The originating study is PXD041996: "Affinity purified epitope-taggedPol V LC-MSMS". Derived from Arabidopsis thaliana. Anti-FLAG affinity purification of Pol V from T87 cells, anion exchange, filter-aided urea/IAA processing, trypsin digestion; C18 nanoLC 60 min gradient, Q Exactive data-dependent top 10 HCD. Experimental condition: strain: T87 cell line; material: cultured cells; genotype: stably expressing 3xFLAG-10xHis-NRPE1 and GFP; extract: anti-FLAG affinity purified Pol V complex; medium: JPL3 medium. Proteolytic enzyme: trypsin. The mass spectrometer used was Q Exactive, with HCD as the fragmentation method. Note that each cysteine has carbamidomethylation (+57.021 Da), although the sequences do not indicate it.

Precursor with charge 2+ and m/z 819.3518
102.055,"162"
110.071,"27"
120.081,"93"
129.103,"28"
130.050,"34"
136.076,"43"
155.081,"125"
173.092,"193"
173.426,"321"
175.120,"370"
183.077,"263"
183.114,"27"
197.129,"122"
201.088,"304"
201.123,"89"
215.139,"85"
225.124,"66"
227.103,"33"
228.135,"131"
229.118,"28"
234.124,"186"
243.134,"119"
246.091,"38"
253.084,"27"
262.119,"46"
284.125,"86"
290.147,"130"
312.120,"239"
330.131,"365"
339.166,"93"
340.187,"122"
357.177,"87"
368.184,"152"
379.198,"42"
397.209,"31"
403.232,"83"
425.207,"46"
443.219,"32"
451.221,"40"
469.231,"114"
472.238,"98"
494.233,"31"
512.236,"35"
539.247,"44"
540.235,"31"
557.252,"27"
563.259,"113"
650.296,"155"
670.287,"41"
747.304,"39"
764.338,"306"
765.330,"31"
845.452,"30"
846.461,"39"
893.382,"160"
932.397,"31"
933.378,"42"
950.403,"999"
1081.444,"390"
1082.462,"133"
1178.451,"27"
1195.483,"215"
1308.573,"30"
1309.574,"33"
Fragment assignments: 175.120 [y1]; 290.147 [y2]; 403.232 [y3]; 563.259 [y4]; 650.296 [y5]; 764.338 [y6]; 893.382 [y7]; 950.403 [y8]; 1081.444 [y9]; 1195.483 [y10]; 1308.573 [y11]; 201.088 [b2]; 330.131 [b3]; 443.219 [b4]; 932.397 [y8-H2O]; 933.378 [y8-NH3]; 1178.451 [y10-NH3]; 183.077 [b2-H2O]; 312.120 [b3-H2O]; 425.207 [b4-H2O]; 539.247 [b5-H2O]; 540.235 [b5-NH3]; 670.287 [b6-H2O]; 102.055 [a1]; 173.092 [a2]; 201.123 [int. ID-CO]; 215.139 [int. EL-CO]; 225.124 [int. EL-H2O]; 228.135 [int. LN]; 229.118 [int. ID]; 243.134 [int. EL]; 246.091 [int. NM]; 339.166 [int. ELN-H2O]; 357.177 [int. ELN]; 1309.574 [y11 13C]
First choice: EAELNMGENSCIDR
Confidence: 99%
Elemental formula: C63H104N20O27S2
Calculated monoisotopic mass: 1636.6821 Da
Mass error: +4.2 ppm
Precursor neutral mass: 1636.689 Da